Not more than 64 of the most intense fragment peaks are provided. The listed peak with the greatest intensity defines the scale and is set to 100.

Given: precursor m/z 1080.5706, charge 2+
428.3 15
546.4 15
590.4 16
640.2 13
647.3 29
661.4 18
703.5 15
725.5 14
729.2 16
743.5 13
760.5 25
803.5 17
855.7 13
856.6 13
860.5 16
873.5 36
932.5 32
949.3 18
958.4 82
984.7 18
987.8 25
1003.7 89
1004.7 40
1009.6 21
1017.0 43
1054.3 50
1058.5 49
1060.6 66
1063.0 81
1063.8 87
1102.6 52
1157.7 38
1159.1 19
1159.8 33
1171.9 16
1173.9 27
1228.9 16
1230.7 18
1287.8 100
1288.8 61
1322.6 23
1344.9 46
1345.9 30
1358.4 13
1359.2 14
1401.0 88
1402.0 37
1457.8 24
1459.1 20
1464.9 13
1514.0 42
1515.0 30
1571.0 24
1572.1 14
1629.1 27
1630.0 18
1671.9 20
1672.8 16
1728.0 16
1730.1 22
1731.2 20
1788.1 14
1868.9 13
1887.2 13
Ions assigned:
b5+ 647.3
b6-NH3+ 743.5
b6+ 760.5
y7+ 803.5
b7-H2O+ 855.7
b7-NH3+ or y16-H2O++ 856.6
b7+ 873.5
y8+ 932.5
y17-H2O++ 949.3
y17++ 958.4
b8+ 987.8
y9+ 1003.7
y9+ M+1 1004.7
b9+ 1058.5
y10+ 1102.6
b10+ 1157.7
y11+ 1173.9
b11+ 1228.9
y12+ 1287.8
y12+ M+1 1288.8
y13+ 1401.0
y13+ M+1 1402.0
a13+ 1457.8
y14+ 1514.0
y14+ M+1 1515.0
y15+ 1629.1
y15+ M+1 1630.0
b15+ 1671.9
b15+ M+1 1672.8
y16+ 1730.1
y16+ M+1 1731.2
b17-NH3+ 1868.9
Candidates:
* MNK[Carbamidomethyl]TDLINAVAEQADLTKK [low, 45%]
* [Carbamidomethyl]-MNKTDLINAVAEQADLTKK [very low, 30%]
* another sequence or form [very low, 25%]

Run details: The sample was prepared from Staphylococcus aureus subsp. aureus str. Newman. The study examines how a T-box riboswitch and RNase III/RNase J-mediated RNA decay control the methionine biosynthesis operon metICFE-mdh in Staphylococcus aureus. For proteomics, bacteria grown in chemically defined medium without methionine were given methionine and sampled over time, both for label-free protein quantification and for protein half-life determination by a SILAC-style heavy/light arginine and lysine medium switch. Experimental condition: strain: Newman; material: cells; medium: chemically defined medium without methionine; treatment: methionine addition after methionine deprivation; dose: 10 mM methionine. The digesting enzyme was trypsin. Fragment m/z values are accurate only to about 0.5.